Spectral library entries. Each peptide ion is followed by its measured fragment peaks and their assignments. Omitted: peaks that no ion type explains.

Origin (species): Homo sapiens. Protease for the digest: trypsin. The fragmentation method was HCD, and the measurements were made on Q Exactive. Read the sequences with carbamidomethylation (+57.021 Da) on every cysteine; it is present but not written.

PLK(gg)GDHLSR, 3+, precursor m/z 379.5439
> 110.072 : 53 [imm H]
> 175.119 : 43 [y1]
> 183.150 : 100 [a2]
> 211.144 : 24 [b2]
> 245.125 : 12 [y2-NH3]
> 256.651 : 31 [y4 2+]
> 262.151 : 66 [y2]
> 342.675 : 15 [y6 2+]
> 375.236 : 83 [y3]
> 413.252 : 38 [int(LK(gg)G)]
> 463.743 : 47 [y7 2+]
> 512.295 : 61 [y4]
> 520.287 : 18 [y8 2+]
> 666.334 : 12 [y6-H2O]
> 684.344 : 73 [y6]
ID confidence: secure

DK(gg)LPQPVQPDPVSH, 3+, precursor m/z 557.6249
> 101.072 : 56 [imm Q]
> 110.072 : 74 [imm H]
> 156.077 : 70 [y1]
> 225.099 : 27 [y2-H2O]
> 243.109 : 80 [y2]
> 284.160 : 28 [int(PVS)]
> 325.187 : 44 [int(QPV)]
> 326.159 : 22 [y6 2+]
> 341.146 : 15 [b2-NH3]
> 348.688 : 15 [b5 2+]
> 358.173 : 24 [b2]
> 381.182 : 16 [y7-H2O 2+]
> 439.232 : 100 [y4]
> 453.246 : 17 [b3-H2O]
> 471.258 : 82 [b3]
> 496.242 : 15 [int(PDPVS)]
> 651.311 : 52 [y6]
> 696.369 : 76 [b5]
> 761.357 : 19 [y7-H2O]
> 762.345 : 42 [y7-NH3]
ID confidence: secure